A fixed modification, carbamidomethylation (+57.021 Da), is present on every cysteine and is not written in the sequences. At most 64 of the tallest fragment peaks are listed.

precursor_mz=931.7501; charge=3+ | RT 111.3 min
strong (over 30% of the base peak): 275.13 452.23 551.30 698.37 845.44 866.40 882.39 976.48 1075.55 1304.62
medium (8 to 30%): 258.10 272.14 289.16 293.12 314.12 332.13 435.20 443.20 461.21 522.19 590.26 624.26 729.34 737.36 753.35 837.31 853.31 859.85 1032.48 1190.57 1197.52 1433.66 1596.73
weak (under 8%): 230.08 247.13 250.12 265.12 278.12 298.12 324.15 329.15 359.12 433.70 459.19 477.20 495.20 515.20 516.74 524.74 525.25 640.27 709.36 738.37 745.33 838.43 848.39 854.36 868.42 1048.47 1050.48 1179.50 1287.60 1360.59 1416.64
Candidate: none found

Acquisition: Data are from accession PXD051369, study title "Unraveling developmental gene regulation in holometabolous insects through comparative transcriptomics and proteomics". The material is from Bombyx mori. The proteins underwent trypsin digestion. Precursors were fragmented using HCD; instrument: Orbitrap Exploris 480.